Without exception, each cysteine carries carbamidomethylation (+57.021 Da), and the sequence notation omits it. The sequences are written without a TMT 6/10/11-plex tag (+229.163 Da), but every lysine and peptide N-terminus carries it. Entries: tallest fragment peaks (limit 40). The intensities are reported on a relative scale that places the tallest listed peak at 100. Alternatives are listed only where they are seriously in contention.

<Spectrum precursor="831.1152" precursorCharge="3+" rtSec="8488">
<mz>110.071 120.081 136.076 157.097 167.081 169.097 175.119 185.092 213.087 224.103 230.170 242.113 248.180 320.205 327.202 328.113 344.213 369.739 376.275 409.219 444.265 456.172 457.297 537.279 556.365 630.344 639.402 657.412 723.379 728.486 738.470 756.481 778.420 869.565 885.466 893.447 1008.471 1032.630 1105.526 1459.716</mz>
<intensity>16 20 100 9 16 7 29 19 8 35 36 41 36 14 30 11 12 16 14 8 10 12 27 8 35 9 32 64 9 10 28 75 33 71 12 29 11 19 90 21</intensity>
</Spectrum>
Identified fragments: 175.119 y(1) +R, 409.219 y(3) +AY, 537.279 y(4) +Q, 778.420 y(6) +QL, 893.447 y(7) +D, 1008.471 y(8) +D, 1105.526 y(9) +P, 1459.716 y(13), 344.213 b(1) +N, 457.297 b(2) +L, 556.365 b(3) +V, 657.412 b(4) +T, 756.481 b(5) +V, 869.565 b(6) +L, 1032.630 b(7) +Y, 639.402 b(4)-H2O, 738.470 b(5)-H2O, 728.486 a(5), 157.097 int(PS-CO), 167.081 int(PS-H2O), 185.092 int(PS), 213.087 int(PD), 224.103 int(PSG-H2O), 242.113 int(PSG), 328.113 int(PDD), 456.172 int(PDDQ), 136.076 immonium Y, 230.170 whole tag
Matches: {"NLVTVLYPSGIPDDQLQAYR": 0.99}
Modifications: only the fixed ones
Formula: C110[13C]4H180N27[15N]O34
Monoisotopic mass: 2490.3321 Da
Precursor error: -3.4 ppm
Protein match: Ufm1-specific protease 2 (Ufsp2, Q99K23)
Taxon: Mus musculus
Measured neutral mass: 2490.324 Da
Order not shown by the fragments: P8-I11, Q15-L16, A18-Y19

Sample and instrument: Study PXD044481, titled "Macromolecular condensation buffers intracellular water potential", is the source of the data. The specimen is from Mus musculus. Recorded for this sample: material: primary lung fibroblasts; tmt channels: control, hypoosmotic, hyperosmotic, low temperature, high temperature (duplicates) mixed in one run. Proteins were subjected to digestion with trypsin. Instrument and fragmentation method: Q Exactive, HCD.